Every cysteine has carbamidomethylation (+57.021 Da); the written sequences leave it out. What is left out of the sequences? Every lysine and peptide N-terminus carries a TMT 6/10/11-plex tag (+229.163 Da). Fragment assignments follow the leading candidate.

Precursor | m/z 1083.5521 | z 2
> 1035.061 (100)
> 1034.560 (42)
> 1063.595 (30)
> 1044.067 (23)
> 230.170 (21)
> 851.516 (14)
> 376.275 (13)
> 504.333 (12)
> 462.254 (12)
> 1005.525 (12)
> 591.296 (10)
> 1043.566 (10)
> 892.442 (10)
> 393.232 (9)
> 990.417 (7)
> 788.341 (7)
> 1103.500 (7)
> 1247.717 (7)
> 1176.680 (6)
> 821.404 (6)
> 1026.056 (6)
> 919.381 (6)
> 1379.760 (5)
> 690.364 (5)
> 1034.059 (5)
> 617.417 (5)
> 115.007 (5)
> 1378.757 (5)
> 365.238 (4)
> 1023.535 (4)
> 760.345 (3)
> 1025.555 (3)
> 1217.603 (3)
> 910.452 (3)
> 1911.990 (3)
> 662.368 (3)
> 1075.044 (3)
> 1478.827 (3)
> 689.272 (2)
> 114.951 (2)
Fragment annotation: 1035.061 (precursor-H3PO4++ 13C); 1034.560 (precursor-H3PO4++); 1063.595 (y7+); 230.170 (cleaved tag); 851.516 (y5+); 376.275 (y1+); 504.333 (y2+); 462.254 (b2-H3PO4+); 1005.525 (b7-H3PO4+); 591.296 (b3-H3PO4+); 892.442 (b6-H3PO4+); 393.232 (b1+); 990.417 (b6+); 788.341 (b4+); 1103.500 (b7+); 1247.717 (y9+); 1176.680 (y8+); 821.404 (b5-H3PO4+); 919.381 (b5+); 1379.760 (y10+ 13C); 690.364 (b4-H3PO4+); 617.417 (y3+); 1378.757 (y10+); 365.238 (a1+); 760.345 (a4+); 1217.603 (b9-H3PO4+); 1075.044 (precursor-NH3++); 689.272 (b3+)
Rank 1: YS(ph)EVMALPDSFIQK 99%
PTMs: phosphorylation on S2 | Molecular formula: C90[13C]8H155N18[15N]2O30PS | Monoisotopic mass: 2165.0885 Da | Explained intensity: 84% | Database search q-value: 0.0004 | Observed mass: 2165.090 Da | Order taken from the database: S2-E3, P8-D9, S10-F11

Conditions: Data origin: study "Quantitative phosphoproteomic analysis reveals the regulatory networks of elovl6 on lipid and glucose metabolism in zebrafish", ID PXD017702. The sample was prepared from Danio rerio. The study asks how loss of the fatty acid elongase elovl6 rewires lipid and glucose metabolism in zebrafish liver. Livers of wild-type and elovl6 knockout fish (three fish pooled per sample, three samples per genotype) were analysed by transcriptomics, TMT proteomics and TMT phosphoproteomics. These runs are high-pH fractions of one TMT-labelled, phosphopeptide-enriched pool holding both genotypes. Sample details: material: liver; extract: IMAC phosphopeptide enrichment; tmt mix: wild type and elovl6 knockout livers. Enzymatic digestion was performed using trypsin. Fragmentation: HCD; instrument: Q Exactive Plus.